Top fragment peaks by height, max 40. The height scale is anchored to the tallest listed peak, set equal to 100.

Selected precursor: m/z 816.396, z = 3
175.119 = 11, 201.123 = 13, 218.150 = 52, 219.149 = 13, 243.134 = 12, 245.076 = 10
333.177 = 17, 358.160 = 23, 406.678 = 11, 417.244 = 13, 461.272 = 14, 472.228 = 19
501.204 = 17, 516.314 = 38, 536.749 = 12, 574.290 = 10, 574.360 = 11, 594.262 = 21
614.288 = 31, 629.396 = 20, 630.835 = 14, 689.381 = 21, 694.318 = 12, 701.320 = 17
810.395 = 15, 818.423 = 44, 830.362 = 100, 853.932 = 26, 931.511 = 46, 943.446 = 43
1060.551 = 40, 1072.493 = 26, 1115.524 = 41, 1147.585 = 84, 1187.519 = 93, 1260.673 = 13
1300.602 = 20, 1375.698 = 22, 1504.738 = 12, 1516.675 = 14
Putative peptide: RNDDISELEDLSELEDLKDAK
Reliability: 99%
Mods: none; Monoisotopic mass: 2446.1711 Da; Backbone bonds with an ion: 16 of 20; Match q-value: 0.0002; Organism: Homo sapiens; Neutral mass: 2446.166 Da
Peaks accounted for:
| m/z | ion |
|---|---|
| 218.150 | y2 |
| 333.177 | y3 |
| 461.272 | y4 |
| 574.360 | y5 |
| 689.381 | y6 |
| 818.423 | y7 |
| 931.511 | y8 |
| 1060.551 | y9 |
| 1147.585 | y10 |
| 574.290 | y10^2 |
| 1260.673 | y11 |
| 630.835 | y11^2 |
| 1375.698 | y12 |
| 1504.738 | y13 |
| 501.204 | b4 |
| 614.288 | b5 |
| 701.320 | b6 |
| 830.362 | b7 |
| 943.446 | b8 |
| 472.228 | b8^2 |
| 1072.493 | b9 |
| 536.749 | b9^2 |
| 1187.519 | b10 |
| 594.262 | b10^2 |
| 1300.602 | b11 |
| 694.318 | b12^2 |
| 1516.675 | b13 |
| 1115.524 | b19^2 |
| 201.123 | y2-NH3 |
| 406.678 | b7-H2O^2 |
| 810.395 | precursor-H2O^3 |
| 243.134 | int EL |
| 245.076 | int ED |
| 358.160 | int LED |

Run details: The sample was obtained from Homo sapiens. Conditions of this sample: strain: HEK293T; material: cells; genotype: FLAG-KAP1 overexpression. Proteins were subjected to digestion with trypsin. Fragment spectra were generated by HCD and measured on Q Exactive.